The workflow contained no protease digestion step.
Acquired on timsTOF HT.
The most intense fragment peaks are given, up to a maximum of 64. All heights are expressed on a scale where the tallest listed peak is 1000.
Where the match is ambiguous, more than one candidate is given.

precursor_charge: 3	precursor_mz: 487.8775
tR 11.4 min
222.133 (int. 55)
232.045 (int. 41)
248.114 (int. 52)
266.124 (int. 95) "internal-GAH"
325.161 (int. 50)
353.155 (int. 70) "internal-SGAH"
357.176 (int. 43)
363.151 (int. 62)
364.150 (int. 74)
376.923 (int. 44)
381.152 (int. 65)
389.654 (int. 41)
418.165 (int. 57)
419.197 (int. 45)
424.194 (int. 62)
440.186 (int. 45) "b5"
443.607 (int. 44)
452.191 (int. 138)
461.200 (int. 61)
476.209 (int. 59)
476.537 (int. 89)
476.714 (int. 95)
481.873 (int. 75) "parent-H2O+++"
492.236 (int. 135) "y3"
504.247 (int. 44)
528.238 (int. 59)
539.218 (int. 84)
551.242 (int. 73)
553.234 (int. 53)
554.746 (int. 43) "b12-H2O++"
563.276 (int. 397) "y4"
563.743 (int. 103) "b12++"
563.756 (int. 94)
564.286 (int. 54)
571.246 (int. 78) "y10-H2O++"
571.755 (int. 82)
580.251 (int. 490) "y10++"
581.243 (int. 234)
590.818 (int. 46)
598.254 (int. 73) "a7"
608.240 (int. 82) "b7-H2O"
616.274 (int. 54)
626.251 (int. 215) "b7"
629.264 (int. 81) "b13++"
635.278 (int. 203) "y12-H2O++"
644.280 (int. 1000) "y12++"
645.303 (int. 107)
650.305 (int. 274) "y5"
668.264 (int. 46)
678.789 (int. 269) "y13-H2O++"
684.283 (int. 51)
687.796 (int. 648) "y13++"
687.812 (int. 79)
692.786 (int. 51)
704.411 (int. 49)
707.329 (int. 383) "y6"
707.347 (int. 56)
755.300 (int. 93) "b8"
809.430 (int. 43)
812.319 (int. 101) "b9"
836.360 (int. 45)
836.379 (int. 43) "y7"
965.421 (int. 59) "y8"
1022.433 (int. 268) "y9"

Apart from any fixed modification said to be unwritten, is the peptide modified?
No modification to report.

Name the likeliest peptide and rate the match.
SSGAHGEEGSARMW
How sure: very high, 99%

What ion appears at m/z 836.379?
Identity of m/z 836.379: y7 - the last 7 residues (EGSARMW), charge 1+.

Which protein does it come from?
Cytochrome c oxidase subunit 6A1, mitochondrial (Cox6a1, P43024), residues 27 to 40.

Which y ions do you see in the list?
y3, y4, y5, y6, y7, y8, y9, y10, y12 and y13.